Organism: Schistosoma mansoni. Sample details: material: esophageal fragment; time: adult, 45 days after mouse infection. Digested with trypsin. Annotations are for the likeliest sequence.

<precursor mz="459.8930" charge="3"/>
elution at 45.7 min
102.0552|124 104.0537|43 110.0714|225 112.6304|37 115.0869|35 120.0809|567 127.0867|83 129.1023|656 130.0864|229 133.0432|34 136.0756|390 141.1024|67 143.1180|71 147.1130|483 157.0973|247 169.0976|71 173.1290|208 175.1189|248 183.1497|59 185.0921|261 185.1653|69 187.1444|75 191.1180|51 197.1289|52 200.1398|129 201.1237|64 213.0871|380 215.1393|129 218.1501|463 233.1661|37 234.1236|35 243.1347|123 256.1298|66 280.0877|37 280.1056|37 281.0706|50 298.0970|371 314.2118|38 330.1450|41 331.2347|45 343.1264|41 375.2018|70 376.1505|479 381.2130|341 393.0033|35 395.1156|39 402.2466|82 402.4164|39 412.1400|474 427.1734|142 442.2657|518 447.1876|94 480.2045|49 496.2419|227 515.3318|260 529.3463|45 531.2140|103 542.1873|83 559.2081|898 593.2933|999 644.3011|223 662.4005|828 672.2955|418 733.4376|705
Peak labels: 147.11 y1, 218.15 y2, 381.21 y3, 496.24 y4, 593.29 y5, 298.10 b2, 412.14 b3, 559.21 b4, 280.11 b4++, 672.30 b5, 129.10 y1-H2O, 130.09 y1-NH3, 200.14 y2-H2O, 201.12 y2-NH3, 280.09 b2-H2O, 395.12 b3-NH3, 542.19 b4-NH3, 133.04 a1, 531.21 a4, 644.30 a5, 213.09 int(PD), 375.20 int(NFL), 376.15 int(PDY), 447.19 int(PDYA), 110.07 immonium H, 120.08 immonium F, 136.08 immonium Y
ID: C[Carbamidomethyl]HNFLLPDYAK
Probability correct: 0.99
Formula: C63H92N16O17S | Error: +1.8 ppm | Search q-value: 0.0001 | Protein: Putative nadh-ubiquinone oxidoreductase 42 kD subunit (G4VN60) | Protein's organism: Schistosoma mansoni | Measured neutral mass: 1376.657 Da | Order not shown by the fragments: C1-H2
Another precursor seems to contribute: SPAFINLR, 2+, precursor 459.26. Ions: 175.12 y1, 185.09 b2, 256.13 b3, 402.25 y3, 515.33 y4, 662.40 y5, 733.44 y6